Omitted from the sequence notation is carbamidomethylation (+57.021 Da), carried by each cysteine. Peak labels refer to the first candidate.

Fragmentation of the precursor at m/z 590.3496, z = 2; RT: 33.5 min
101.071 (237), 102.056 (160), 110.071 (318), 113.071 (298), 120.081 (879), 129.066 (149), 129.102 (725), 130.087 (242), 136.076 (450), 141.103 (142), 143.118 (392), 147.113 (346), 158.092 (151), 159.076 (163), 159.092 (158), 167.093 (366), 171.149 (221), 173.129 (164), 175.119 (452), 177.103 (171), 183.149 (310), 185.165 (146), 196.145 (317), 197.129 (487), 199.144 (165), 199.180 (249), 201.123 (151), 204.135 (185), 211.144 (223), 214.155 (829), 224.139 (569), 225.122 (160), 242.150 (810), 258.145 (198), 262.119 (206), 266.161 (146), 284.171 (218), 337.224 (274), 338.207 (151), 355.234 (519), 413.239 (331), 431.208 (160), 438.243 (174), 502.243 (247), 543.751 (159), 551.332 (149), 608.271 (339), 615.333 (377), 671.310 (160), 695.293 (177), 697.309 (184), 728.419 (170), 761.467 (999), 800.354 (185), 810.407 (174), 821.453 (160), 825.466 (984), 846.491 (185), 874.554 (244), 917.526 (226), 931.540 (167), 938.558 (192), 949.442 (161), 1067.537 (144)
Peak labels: y1 (147.113) | y2 (284.171) | y3 (431.208) | y4 (502.243) | y5 (615.333) | y6 (728.419) | y7 (825.466) | y7^2+ (413.239) | y8 (938.558) | b2 (242.150) | b3 (355.234) | y1-H2O (129.102) | y1-NH3 (130.087) | y2-H2O (266.161) | y4-CH4SO (438.243) | y5-CH4SO (551.332) | y7-CH4SO (761.467) | y8-CH4SO (874.554) | b2-H2O (224.139) | b2-NH3 (225.122) | b3-H2O (337.224) | b3-NH3 (338.207) | a1 (101.071) | a2 (214.155) | imm(H) (110.071)
Candidate: QLLPLLAM(+15.99)HK
Est. probability: 99%
Not ruled out: -
Modifications: oxidation on M8 | Chemical formula: C54H94N14O13S | Backbone bonds with an ion: 8 of 9 | Species: Equus caballus | Order not fixed by the main ion series: Q1-L2

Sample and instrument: The biological source of the sample is Equus caballus. Conditions of this sample: material: embryo (conceptus). Protease used: trypsin. Acquisition details: instrument Q Exactive HF, fragmentation HCD.